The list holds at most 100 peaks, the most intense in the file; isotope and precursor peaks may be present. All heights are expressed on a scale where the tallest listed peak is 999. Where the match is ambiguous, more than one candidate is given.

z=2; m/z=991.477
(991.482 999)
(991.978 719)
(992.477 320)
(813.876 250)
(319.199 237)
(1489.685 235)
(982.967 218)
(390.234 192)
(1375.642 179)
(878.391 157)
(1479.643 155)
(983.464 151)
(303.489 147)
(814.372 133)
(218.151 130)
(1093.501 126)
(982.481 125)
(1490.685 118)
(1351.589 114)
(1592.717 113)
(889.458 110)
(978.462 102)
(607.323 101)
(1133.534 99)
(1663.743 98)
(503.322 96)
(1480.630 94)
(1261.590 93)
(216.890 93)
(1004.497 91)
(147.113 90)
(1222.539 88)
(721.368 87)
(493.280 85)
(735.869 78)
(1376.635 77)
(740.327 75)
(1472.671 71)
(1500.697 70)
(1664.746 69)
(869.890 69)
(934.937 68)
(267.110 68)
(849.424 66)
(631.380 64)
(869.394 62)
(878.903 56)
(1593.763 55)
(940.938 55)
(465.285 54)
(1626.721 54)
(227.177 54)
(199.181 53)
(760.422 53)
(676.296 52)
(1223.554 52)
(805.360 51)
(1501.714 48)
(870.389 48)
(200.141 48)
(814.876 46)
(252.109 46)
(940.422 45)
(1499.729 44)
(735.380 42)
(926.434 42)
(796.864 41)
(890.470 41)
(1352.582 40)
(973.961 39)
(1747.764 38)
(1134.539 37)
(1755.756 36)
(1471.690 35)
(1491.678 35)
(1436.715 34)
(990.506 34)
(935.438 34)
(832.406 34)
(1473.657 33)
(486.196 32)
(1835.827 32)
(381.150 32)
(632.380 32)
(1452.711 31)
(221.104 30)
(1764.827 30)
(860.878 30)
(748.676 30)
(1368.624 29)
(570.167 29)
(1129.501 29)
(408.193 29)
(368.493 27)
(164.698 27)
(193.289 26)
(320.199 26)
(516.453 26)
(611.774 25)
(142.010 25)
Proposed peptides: {"IIEHNNQEDEEQLATAK": 0.99}
Modifications: none
Chemical formula: C82H132N24O33
Intensity explained: 84%
Backbone bonds with an ion: 16 of 16
Protein match: Activity-regulated cytoskeleton associated protein 1 (Arc1, Q7K1U0)
Position in protein: 200-216
Species: Drosophila melanogaster
Precursor neutral mass: 1980.939 Da
Stretches of unproven order: none
Fragment matches:
147.113,y1
199.181,a2
200.141,y2-H2O
218.151,y2
227.177,b2
252.109,internal HN
267.110,internal EH
319.199,y3
320.199,y3 iso1
381.150,internal EHN
390.234,y4
465.285,a4
486.196,internal NNQE
493.280,b4
503.322,y5
607.323,b5
611.774,b10^2
631.380,y6
632.380,y6 iso1
676.296,b11^2
721.368,b6
740.327,b12^2
760.422,y7
796.864,b13^2
805.360,y14-NH3^2
813.876,y14^2
814.372,y14^2 iso1
814.876,y14^2 iso2
832.406,b7-NH3
849.424,b7
869.394,y15-H2O^2
869.890,y15-H2O^2 iso1
870.389,y15-H2O^2 iso2
878.391,y15^2
889.458,y8
926.434,y16-NH3^2
934.937,y16^2
935.438,y16^2 iso1
978.462,b8
982.481,precursor-H2O^2
982.967,precursor-NH3^2
983.464,precursor-NH3^2 iso1
991.482,precursor^2
991.978,precursor^2 iso1
992.477,precursor^2 iso2
1004.497,y9
1093.501,b9
1133.534,y10
1134.539,y10 iso1
1222.539,b10
1261.590,y11
1351.589,b11
1352.582,b11 iso1
1375.642,y12
1376.635,y12 iso1
1471.690,y13-H2O
1472.671,y13-NH3
1479.643,b12
1489.685,y13
1490.685,y13 iso1
1491.678,y13 iso2
1592.717,b13
1626.721,y14
1663.743,b14
1664.746,b14 iso1
1747.764,b15-NH3
1755.756,y15
1764.827,b15
1835.827,b16

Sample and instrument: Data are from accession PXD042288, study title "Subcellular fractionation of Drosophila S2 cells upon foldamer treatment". The material is from Drosophila melanogaster. Sample details: material: cultured cells; medium: Schneider's Drosophila medium; time: 48 h. Proteins were proteolysed with trypsin. Instrument: Q Exactive HF, HCD.